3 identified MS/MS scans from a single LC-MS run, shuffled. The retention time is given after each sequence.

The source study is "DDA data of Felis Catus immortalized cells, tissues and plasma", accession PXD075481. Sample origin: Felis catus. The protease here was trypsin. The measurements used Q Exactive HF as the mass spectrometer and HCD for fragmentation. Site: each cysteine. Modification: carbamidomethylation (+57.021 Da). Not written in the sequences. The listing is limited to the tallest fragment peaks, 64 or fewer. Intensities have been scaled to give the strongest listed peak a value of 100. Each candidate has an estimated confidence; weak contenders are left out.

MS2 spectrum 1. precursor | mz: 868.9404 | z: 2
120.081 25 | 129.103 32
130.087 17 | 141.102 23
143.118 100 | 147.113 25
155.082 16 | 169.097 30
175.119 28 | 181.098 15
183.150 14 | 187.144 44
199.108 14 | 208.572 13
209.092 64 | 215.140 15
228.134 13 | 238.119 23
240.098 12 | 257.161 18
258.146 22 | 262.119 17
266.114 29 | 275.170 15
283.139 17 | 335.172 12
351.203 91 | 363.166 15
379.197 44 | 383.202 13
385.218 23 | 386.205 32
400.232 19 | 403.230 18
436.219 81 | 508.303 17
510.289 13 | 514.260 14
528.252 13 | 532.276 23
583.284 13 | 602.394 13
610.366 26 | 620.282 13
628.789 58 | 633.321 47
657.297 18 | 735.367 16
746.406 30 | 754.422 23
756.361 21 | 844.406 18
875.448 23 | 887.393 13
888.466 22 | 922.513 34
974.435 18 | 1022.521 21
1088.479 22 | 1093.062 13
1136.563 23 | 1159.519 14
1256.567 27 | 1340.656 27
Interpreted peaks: y1 147.113; y2 275.170; y3 403.230; y4 532.276; y5 633.321; y6 746.406; y7 875.448; y8 1022.521; y9 1136.563; y11 1340.656; y1-H2O 129.103; y1-NH3 130.087; y2-H2O 257.161; y2-NH3 258.146; y3-H2O 385.218; y3-NH3 386.205; y4-H2O 514.260; b2-H2O 209.092; b3-H2O 266.114; b4-H2O 379.197; b5-H2O 436.219; b6-H2O 583.284; b8-H2O 844.406; b9-NH3 974.435; a2 199.108; internal GLG 228.134; imm F 120.081
Rank 1: EPGLGFNFELTEQQK
Posterior probability: 99%
Competing matches: n/a
Retention time: 183.2 min

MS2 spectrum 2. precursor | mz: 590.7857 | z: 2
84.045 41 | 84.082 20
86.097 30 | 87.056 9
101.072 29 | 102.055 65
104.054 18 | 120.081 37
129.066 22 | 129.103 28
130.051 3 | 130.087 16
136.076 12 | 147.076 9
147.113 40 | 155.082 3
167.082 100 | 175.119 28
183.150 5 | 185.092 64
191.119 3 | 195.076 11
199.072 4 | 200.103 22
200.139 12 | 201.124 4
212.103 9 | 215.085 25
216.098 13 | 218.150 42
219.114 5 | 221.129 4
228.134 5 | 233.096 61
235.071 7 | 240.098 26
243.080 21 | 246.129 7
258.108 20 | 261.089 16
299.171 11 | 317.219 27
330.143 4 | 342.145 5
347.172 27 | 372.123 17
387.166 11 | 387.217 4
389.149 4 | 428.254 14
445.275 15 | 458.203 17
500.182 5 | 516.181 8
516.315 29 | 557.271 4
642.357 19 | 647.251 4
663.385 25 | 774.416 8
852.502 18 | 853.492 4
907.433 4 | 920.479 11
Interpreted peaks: y1 147.113; y2 218.150; y3 317.219; y4 445.275; y5 516.315; y6 663.385; y8 920.479; b2 261.089; y1-H2O 129.103; y1-NH3 130.087; y2-H2O 200.139; y2-NH3 201.124; y4-NH3 428.254; y7-NH3 774.416; b2-H2O 243.080; b3-H2O 372.123; b4-H2O 500.182; b5-H2O 647.251; a1 102.055; a2 233.096; internal AQV 299.171; internal QFA 347.172; internal MEQ 389.149; imm E-H2O 84.045; imm K-NH3 84.082; imm Q 101.072; imm M 104.054; imm F 120.081
Rank 1: EMEQFAQVAK
Posterior probability: 99%
Competing matches: n/a
Retention time: 153.6 min

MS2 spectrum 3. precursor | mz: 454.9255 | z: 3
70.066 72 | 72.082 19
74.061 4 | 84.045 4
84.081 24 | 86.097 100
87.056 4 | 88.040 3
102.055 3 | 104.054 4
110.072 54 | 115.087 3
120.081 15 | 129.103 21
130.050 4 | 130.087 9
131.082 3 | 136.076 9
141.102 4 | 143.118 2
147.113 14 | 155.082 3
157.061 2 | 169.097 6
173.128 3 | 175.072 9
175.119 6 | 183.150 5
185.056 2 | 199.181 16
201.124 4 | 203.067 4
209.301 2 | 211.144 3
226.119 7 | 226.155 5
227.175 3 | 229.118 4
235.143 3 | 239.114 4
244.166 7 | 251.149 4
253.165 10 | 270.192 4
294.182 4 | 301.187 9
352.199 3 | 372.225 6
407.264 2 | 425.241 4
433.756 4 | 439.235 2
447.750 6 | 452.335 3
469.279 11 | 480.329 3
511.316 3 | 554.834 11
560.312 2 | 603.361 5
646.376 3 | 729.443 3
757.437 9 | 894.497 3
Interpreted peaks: y1 147.113; y1 2+ 74.061; y2 244.166; y3 301.187; y4 372.225; y5 469.279; y5 2+ 235.143; b2 270.192; b4 480.329; b6 757.437; b7 894.497; b7 2+ 447.750; b10 2+ 560.312; y1-H2O 129.103; y1-NH3 130.087; y2-H2O 226.155; b2-NH3 253.165; b3-H2O 2+ 175.119; b7-NH3 2+ 439.235; a4 452.335; a6 729.443; internal PA-CO 141.102; internal GP 155.082; internal PA 169.097; internal PI-CO 183.150; internal PI 211.144; internal PAG 226.119; imm P 70.066; imm K-NH3 84.081; imm L/I 86.097; imm N 87.056; imm H 110.072; imm Y 136.076
Rank 1: LRPIYNHPAGPK
Posterior probability: 99%
Competing matches: n/a
Retention time: 196.4 min